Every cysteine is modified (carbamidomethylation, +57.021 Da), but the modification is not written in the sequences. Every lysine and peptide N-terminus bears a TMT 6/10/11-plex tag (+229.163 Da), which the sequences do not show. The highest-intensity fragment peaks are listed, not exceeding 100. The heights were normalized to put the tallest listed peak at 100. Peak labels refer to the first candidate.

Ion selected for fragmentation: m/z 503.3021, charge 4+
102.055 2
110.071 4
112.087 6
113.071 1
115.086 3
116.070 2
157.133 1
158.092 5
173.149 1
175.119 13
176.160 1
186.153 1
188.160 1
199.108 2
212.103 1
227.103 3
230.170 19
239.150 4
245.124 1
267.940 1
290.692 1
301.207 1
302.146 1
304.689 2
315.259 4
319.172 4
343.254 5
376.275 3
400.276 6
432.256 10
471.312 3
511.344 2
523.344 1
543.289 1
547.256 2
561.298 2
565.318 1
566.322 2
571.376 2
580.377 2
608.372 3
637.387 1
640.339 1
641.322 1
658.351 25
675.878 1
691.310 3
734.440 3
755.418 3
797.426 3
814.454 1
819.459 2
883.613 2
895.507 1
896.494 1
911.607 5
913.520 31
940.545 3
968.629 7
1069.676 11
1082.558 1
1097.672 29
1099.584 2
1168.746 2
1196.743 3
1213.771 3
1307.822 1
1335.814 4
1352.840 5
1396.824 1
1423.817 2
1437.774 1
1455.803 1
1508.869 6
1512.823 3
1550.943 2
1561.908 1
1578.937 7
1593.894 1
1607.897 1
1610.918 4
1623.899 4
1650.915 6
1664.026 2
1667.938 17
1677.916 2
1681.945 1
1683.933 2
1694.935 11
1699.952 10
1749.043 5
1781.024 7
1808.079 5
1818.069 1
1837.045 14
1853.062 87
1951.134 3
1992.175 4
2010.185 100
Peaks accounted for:
* 175.119 = y1
* 319.172 = y3
* 432.256 = y4
* 561.298 = y5
* 658.351 = y6
* 814.454 = y7
* 913.520 = y8
* 1099.584 = y10
* 1610.918 = y13
* 1667.938 = y14
* 343.254 = b1
* 400.276 = b2
* 911.607 = b5
* 968.629 = b6
* 1097.672 = b7
* 1196.743 = b8
* 1352.840 = b9
* 1578.937 = b11
* 1749.043 = b13
* 158.092 = y1-NH3
* 245.124 = y2-NH3
* 302.146 = y3-NH3
* 543.289 = y5-H2O
* 640.339 = y6-H2O
* 641.322 = y6-NH3
* 797.426 = y7-NH3
* 895.507 = y8-H2O
* 896.494 = y8-NH3
* 1082.558 = y10-NH3
* 1593.894 = y13-NH3
* 1650.915 = y14-NH3
* 1335.814 = b9-NH3
* 1561.908 = b11-NH3
* 1818.069 = b14-H2O
* 315.259 = a1
* 883.613 = a5
* 1069.676 = a7
* 1168.746 = a8
* 1550.943 = a11
* 2010.185 = p
* 212.103 = int GPG
* 102.055 = E immonium
* 112.087 = R-NH3 immonium
* 230.170 = cleaved tag
Best candidate: LGPGKGEVRPELGSR
Chance of being right: 99%
Next best: none in contention
Calculated mass: 2009.1788 Da
Mass error: +0.3 ppm
Share of listed intensity explained: 60%
From protein: Multifunctional protein CAD (CAD, P27708)
Neutral mass: 2009.179 Da
Residues whose order the peaks leave open: P3-K5

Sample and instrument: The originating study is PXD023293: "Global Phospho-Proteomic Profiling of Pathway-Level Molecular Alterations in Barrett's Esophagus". The analysed material came from Homo sapiens. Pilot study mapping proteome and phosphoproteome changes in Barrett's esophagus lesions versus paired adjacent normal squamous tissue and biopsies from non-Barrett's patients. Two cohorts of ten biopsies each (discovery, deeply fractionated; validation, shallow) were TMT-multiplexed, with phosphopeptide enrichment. Sample details: material: esophageal biopsy; multiplexed: Barrett's esophagus, paired adjacent normal and non-Barrett's control biopsies. Proteolytic enzyme: trypsin. Data were collected on Q Exactive HF-X. The software merged each recognised isotope cluster into one peak at charge 1.